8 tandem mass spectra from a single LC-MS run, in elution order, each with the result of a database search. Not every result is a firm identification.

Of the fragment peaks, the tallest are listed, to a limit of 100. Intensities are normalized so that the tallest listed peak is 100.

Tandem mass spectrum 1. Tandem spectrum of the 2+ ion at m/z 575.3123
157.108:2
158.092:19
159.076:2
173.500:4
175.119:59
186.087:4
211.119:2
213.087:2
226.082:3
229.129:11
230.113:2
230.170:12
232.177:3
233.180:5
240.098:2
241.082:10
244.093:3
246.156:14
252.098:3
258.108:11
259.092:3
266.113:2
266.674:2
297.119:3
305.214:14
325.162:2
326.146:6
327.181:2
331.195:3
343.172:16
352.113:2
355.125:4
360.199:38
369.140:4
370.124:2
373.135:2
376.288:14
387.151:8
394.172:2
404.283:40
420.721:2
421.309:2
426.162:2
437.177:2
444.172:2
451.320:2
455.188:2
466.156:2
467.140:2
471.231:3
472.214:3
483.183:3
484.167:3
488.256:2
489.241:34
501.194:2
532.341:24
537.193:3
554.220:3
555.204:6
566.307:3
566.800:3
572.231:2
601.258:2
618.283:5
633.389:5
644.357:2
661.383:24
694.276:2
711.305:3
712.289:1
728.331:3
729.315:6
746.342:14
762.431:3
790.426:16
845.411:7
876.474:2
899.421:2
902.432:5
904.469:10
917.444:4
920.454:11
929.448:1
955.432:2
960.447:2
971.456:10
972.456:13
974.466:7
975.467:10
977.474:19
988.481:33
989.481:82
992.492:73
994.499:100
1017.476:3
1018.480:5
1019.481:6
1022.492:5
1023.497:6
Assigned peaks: [(175.119, "y1"), (246.156, "y2"), (360.199, "y3"), (489.241, "y4"), (618.283, "y5"), (746.342, "y6"), (404.283, "b1"), (532.341, "b2"), (661.383, "b3"), (790.426, "b4"), (904.469, "b5"), (157.108, "y1-18"), (158.092, "y1-17"), (229.129, "y2-17"), (343.172, "y3-17"), (471.231, "y4-18"), (472.214, "y4-17"), (601.258, "y5-17"), (728.331, "y6-18"), (729.315, "y6-17"), (644.357, "b3-17"), (376.288, "a1"), (633.389, "a3"), (762.431, "a4"), (876.474, "a5"), (566.307, "parent-18(2+)"), (566.800, "parent-17(2+)"), (355.125, "internal-EEN-18"), (369.140, "internal-QEE-18"), (373.135, "internal-EEN"), (387.151, "internal-QEE"), (444.172, "internal-EENA"), (501.194, "internal-QEEN"), (305.214, "cleaved tag")]
Match: [TMTpro]-VQEENAR
Confidence: 99%
Not ruled out: none
Residues the ladder does not order: none

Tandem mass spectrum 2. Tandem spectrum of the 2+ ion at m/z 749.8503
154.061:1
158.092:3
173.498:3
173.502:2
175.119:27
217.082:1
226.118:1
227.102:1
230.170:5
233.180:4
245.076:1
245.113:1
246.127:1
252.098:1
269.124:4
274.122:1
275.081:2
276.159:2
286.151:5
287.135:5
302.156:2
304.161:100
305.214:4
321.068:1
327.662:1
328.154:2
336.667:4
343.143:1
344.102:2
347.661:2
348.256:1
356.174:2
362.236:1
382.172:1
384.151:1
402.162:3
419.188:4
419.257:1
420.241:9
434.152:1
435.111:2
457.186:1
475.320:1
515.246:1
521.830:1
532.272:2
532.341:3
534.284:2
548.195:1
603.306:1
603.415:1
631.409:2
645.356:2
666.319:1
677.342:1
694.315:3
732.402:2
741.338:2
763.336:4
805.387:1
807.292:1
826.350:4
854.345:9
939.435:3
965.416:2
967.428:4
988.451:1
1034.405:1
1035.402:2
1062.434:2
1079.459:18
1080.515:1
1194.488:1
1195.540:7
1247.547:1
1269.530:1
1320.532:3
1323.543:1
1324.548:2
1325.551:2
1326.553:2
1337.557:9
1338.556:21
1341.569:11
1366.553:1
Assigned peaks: [(175.119, "y1"), (304.161, "y2"), (419.188, "y3"), (532.272, "y4"), (645.356, "y5"), (805.387, "y6"), (965.416, "y7"), (1079.459, "y8"), (420.241, "b1"), (534.284, "b2"), (694.315, "b3"), (854.345, "b4"), (967.428, "b5"), (1080.515, "b6"), (1195.540, "b7"), (158.092, "y1-17"), (286.151, "y2-18"), (287.135, "y2-17"), (402.162, "y3-17"), (515.246, "y4-17"), (1062.434, "y8-17"), (666.319, "a3"), (826.350, "a4"), (939.435, "a5"), (741.338, "parent-17(2+)"), (217.082, "internal-DE-28"), (245.076, "internal-DE"), (246.127, "internal-C[Carbamidomethyl]I-28"), (274.122, "internal-C[Carbamidomethyl]I"), (275.081, "internal-NC[Carbamidomethyl]"), (321.068, "internal-C[Carbamidomethyl]C[Carbamidomethyl]"), (434.152, "internal-C[Carbamidomethyl]C[Carbamidomethyl]I"), (435.111, "internal-NC[Carbamidomethyl]C[Carbamidomethyl]"), (548.195, "internal-NC[Carbamidomethyl]C[Carbamidomethyl]I"), (305.214, "cleaved tag")]
Match: [TMTpro]-DNC[Carbamidomethyl]C[Carbamidomethyl]ILDER
Confidence: 99%
Not ruled out: none
Protein's organism: Rattus norvegicus; Residues the ladder does not order: none

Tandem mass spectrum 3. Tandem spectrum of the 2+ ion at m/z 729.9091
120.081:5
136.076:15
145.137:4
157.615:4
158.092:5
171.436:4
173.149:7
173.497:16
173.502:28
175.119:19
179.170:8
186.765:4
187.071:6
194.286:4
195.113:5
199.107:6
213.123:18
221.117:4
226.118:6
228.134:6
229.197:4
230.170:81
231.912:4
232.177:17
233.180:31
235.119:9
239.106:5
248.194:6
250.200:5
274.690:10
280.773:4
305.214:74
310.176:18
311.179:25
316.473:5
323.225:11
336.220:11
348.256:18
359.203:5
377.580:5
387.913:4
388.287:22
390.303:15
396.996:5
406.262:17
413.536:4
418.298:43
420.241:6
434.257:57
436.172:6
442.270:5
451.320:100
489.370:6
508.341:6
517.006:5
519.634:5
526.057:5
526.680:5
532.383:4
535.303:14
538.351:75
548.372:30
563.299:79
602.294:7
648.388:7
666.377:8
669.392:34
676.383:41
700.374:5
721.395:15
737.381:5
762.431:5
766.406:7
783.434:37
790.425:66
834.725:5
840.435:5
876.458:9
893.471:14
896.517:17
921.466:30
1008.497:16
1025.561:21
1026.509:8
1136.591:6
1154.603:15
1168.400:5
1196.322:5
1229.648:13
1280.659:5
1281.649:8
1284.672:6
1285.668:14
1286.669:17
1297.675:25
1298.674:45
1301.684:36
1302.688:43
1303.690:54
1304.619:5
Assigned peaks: [(451.320, "y1"), (538.351, "y2"), (669.392, "y3"), (783.434, "y4"), (896.517, "y5"), (1025.561, "y6"), (434.257, "b1"), (563.299, "b2"), (676.383, "b3"), (790.425, "b4"), (921.466, "b5"), (1008.497, "b6"), (766.406, "y4-17"), (406.262, "a1"), (535.303, "a2"), (648.388, "a3"), (762.431, "a4"), (893.471, "a5"), (721.395, "parent-17(2+)"), (305.214, "cleaved tag")]
Match: [TMTpro]-EELNMSK[TMTpro]
Confidence: 99%
Not ruled out: none
Protein's organism: Rattus norvegicus; Residues the ladder does not order: none

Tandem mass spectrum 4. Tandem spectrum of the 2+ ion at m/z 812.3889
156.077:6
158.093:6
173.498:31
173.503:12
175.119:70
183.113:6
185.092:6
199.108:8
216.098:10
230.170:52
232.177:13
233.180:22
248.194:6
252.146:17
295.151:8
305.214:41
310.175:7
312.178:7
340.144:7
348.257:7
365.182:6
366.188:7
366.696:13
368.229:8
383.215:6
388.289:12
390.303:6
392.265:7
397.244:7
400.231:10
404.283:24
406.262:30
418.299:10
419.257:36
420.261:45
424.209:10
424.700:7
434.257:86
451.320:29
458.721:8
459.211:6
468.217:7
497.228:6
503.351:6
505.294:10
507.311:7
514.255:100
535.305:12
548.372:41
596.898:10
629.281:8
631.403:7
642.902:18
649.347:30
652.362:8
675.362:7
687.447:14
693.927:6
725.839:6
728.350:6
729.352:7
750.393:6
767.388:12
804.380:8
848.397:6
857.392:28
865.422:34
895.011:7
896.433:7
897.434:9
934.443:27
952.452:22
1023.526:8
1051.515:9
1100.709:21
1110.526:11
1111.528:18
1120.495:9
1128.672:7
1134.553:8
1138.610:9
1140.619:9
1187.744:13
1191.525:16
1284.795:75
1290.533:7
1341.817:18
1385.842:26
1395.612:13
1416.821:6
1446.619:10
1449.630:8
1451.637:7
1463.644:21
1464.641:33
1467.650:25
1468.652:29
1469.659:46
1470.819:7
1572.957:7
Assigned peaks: [(175.119, "y1"), (312.178, "y2"), (383.215, "y3"), (514.255, "y4"), (629.281, "y5"), (728.350, "y6"), (857.392, "y7"), (434.257, "b1"), (505.294, "b2"), (652.362, "b3"), (767.388, "b4"), (896.433, "b5"), (1110.526, "b7"), (158.093, "y1-17"), (295.151, "y2-17"), (366.188, "y3-17"), (497.228, "y4-17"), (406.262, "a1"), (340.144, "internal-MAH"), (305.214, "cleaved tag")]
Match: [TMTpro]-EAFDEVDMAHR
Confidence: 99%
Not ruled out: none
Protein's organism: Rattus norvegicus; Residues the ladder does not order: none
Probable co-eluting peptide: [TMTpro]-ETNTDSVTPSPTVVRPK[TMTpro], 3+, precursor 812.79. Ions: y1 451.320, b2 535.305, y2 548.372, b3 649.347, b4 750.393, b5 865.422, b6 952.452, b7 1051.515, y7 1100.709, y8 1187.744, y9 1284.795, y10 1385.842

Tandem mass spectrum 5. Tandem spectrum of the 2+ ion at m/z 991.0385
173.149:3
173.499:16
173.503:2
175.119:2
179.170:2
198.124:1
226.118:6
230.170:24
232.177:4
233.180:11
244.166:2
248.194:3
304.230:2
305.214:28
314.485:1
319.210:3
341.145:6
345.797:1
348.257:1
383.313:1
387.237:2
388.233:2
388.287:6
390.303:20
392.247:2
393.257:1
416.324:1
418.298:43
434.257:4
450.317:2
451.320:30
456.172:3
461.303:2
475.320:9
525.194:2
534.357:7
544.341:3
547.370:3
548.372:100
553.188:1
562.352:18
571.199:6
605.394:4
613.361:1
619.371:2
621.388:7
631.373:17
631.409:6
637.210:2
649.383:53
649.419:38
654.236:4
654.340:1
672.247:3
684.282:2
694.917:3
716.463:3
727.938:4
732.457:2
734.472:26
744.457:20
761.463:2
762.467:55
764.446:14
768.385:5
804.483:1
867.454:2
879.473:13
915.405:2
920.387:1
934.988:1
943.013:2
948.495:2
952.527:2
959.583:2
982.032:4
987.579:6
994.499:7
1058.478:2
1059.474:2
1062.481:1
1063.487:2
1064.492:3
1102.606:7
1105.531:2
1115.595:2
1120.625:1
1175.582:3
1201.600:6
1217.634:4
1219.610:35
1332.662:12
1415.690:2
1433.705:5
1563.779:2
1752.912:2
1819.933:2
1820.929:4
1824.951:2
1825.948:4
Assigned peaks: [(451.320, "y1"), (548.372, "y2"), (649.419, "y3"), (764.446, "y4"), (879.473, "y5"), (994.499, "y6"), (1219.610, "y8"), (1563.779, "y12"), (418.298, "b1"), (475.320, "b2"), (562.352, "b3"), (649.383, "b4"), (762.467, "b5"), (987.579, "b7"), (1102.606, "b8"), (1217.634, "b9"), (1332.662, "b10"), (1433.705, "b11"), (631.409, "y3-18"), (1105.531, "y7-17"), (1201.600, "y8-18"), (544.341, "b3-18"), (631.373, "b4-18"), (744.457, "b5-18"), (1415.690, "b11-18"), (390.303, "a1"), (534.357, "a3"), (621.388, "a4"), (734.472, "a5"), (959.583, "a7"), (982.032, "parent-18(2+)"), (198.124, "internal-PQ-28"), (226.118, "internal-PQ"), (341.145, "internal-PQD"), (456.172, "internal-PQDD"), (571.199, "internal-PQDDD"), (672.247, "internal-PQDDDT"), (305.214, "cleaved tag")]
Match: [TMTpro]-LGSSLPQDDDTPK[TMTpro]
Confidence: 99%
Not ruled out: none
Protein's organism: Rattus norvegicus; Residues the ladder does not order: P6-Q7

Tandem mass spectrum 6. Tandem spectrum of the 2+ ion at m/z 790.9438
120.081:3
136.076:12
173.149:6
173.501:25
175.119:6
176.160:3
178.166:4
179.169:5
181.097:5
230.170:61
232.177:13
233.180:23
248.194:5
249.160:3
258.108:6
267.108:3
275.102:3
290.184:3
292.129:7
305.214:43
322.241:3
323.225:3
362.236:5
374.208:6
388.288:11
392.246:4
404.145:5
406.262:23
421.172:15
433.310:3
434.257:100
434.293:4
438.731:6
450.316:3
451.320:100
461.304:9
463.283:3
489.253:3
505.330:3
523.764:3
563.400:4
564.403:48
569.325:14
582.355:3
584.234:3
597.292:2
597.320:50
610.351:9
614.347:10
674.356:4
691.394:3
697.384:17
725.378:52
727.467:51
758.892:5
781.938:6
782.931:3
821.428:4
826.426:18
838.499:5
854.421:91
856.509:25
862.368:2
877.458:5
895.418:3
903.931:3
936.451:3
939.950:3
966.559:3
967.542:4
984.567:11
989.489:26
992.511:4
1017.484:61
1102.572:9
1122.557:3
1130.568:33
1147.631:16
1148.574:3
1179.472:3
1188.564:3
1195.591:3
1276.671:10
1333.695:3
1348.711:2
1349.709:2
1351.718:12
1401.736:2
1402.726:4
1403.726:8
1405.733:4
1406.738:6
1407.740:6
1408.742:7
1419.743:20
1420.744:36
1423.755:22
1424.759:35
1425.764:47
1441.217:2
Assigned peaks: [(451.320, "y1"), (564.403, "y2"), (727.467, "y3"), (856.509, "y4"), (984.567, "y5"), (1147.631, "y6"), (434.257, "b1"), (597.320, "b2"), (725.378, "b3"), (854.421, "b4"), (1017.484, "b5"), (1130.568, "b6"), (433.310, "y1-18"), (434.293, "y1-17"), (838.499, "y4-18"), (966.559, "y5-18"), (967.542, "y5-17"), (406.262, "a1"), (569.325, "a2"), (697.384, "a3"), (826.426, "a4"), (989.489, "a5"), (1102.572, "a6"), (781.938, "parent-18(2+)"), (258.108, "internal-QE"), (292.129, "internal-YQ"), (421.172, "internal-YQE"), (584.234, "internal-YQEY"), (136.076, "Y immonium"), (305.214, "cleaved tag")]
Match: [TMTpro]-EYQEYLK[TMTpro]
Confidence: 99%
Not ruled out: none
Residues the ladder does not order: none

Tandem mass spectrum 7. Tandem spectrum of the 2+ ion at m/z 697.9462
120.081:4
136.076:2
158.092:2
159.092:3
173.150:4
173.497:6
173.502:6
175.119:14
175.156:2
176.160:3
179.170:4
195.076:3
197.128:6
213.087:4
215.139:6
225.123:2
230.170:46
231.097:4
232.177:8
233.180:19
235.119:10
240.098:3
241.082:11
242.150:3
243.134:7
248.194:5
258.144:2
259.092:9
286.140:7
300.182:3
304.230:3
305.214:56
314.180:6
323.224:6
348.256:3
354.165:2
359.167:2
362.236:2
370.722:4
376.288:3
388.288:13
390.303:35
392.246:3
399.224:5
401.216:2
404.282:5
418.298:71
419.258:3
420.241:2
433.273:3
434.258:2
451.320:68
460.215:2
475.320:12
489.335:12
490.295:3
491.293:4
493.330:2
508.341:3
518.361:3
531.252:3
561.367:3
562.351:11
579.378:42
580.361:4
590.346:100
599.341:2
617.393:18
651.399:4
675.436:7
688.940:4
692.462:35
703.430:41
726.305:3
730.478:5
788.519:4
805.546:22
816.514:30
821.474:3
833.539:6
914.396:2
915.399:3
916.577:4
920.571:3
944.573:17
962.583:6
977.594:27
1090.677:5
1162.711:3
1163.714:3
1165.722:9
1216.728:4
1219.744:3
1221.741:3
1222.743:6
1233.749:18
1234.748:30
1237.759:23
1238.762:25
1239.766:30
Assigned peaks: [(451.320, "y1"), (579.378, "y2"), (692.462, "y3"), (805.546, "y4"), (920.571, "y5"), (977.594, "y6"), (418.298, "b1"), (475.320, "b2"), (590.346, "b3"), (703.430, "b4"), (816.514, "b5"), (944.573, "b6"), (561.367, "y2-18"), (675.436, "y3-17"), (788.519, "y4-17"), (390.303, "a1"), (562.351, "a3"), (916.577, "a6"), (688.940, "parent-18(2+)"), (242.150, "internal-LQ"), (286.140, "internal-GDI"), (399.224, "internal-GDIL"), (305.214, "cleaved tag")]
Match: [TMTpro]-LGDILQK[TMTpro]
Confidence: 65%
Not ruled out: [TMTpro]-IGDILQK[TMTpro], probability 15%; [TMTpro]-LGDLLQK[TMTpro], probability 15%

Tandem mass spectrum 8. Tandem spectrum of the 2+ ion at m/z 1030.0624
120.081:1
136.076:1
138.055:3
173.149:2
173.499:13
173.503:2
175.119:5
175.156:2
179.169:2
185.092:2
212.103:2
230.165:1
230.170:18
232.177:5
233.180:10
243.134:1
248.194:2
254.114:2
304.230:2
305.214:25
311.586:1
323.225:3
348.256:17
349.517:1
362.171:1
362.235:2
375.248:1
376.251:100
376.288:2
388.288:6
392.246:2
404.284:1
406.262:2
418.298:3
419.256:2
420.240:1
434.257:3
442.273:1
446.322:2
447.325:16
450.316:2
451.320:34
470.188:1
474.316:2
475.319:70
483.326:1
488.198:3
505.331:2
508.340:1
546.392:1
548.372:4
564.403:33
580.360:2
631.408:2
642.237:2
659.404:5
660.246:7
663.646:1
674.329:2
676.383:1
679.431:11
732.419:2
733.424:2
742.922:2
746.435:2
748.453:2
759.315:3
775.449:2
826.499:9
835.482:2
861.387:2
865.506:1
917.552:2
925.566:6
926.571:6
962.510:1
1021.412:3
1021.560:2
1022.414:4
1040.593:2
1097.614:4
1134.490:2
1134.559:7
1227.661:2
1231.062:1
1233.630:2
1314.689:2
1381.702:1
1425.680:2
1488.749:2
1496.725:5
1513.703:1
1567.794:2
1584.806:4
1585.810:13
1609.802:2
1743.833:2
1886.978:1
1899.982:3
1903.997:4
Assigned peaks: [(451.320, "y1"), (564.403, "y2"), (679.431, "y3"), (826.499, "y4"), (925.566, "y5"), (1040.593, "y6"), (1097.614, "y7"), (1584.806, "y12"), (376.251, "b1"), (475.319, "b2"), (659.404, "b4"), (746.435, "b5"), (962.510, "b7"), (1134.559, "b9"), (1233.630, "b10"), (546.392, "y2-18"), (348.256, "a1"), (447.325, "a2"), (631.408, "a4"), (185.092, "internal-PS"), (362.171, "internal-DVF"), (488.198, "internal-PSSSE"), (120.081, "F immonium"), (305.214, "cleaved tag"), (926.571, "y5 isotope")]
Match: [TMTpro]-AVPSSSEGDVFDLK[TMTpro]
Confidence: 99%
Not ruled out: none
Protein's organism: Rattus norvegicus; Residues the ladder does not order: P3-S4, S6-E7

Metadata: The analysed material came from Rattus norvegicus. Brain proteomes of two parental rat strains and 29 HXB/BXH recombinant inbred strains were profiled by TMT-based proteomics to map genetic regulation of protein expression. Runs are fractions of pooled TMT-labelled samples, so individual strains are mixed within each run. The sample: material: whole brain. Peptides were produced with trypsin as the protease. Spectra from Orbitrap Fusion, fragmentation method HCD.